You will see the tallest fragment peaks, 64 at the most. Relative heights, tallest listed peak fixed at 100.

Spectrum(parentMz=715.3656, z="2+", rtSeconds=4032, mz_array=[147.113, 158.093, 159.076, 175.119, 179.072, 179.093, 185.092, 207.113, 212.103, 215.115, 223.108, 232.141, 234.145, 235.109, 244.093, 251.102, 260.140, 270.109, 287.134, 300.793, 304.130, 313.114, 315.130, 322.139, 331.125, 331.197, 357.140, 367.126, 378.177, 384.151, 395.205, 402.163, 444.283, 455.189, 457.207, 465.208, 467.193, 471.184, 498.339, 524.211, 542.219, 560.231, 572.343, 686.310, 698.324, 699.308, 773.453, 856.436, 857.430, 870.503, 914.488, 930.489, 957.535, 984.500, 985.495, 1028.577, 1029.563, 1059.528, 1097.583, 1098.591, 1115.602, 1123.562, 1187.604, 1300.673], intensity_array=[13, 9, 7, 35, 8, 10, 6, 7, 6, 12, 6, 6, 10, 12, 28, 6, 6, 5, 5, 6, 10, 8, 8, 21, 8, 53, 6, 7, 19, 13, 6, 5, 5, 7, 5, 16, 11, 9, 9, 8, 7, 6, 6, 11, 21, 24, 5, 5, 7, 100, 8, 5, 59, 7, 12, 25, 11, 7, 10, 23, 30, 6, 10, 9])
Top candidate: GDAASASPSSTPLIR
Conf.: very strong
Mods: none
Chemical formula: C59H100N18O23
Monoisotopic mass: 1428.7209 Da
Error: -3.0 ppm
Cleavages seen: 8 of 14
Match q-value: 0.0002
Order taken from the database: G1-A3, S9-T11, P12-I14
Peak identities:
ion	m/z
y1 +R	175.119
y4 +PLI	498.339
y7 +SST	773.453
y8 +P	870.503
y9 +S	957.535
y10 +A	1028.577
y11 +S	1115.602
b3 +GDA	244.093
b4 +A	315.130
b5 +S	402.163
b7 +AS	560.231
y1-NH3	158.093
y11-H2O	1097.583
y11-NH3	1098.591
b5-H2O	384.151
b6-H2O	455.189
b7-H2O	542.219
a4	287.134
int AS	159.076
int SP	185.092
Apparently also in the isolation window: KLQEEIDGALPSK [z=2] - y1 147.113, y2 234.145, y3 331.197, y4 444.283, y6 572.343, b7 856.436, b9 984.500

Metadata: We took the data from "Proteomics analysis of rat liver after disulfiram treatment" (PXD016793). The sample derives from Rattus norvegicus. Conditions of this sample: strain: Sprague-Dawley; material: liver; treatment: none (standard diet alone); dose: 0 mg/kg body weight; medium: standard diet; time: 12 weeks. Proteins were subjected to digestion with trypsin. Mass spectrometer Q Exactive, fragmentation HCD.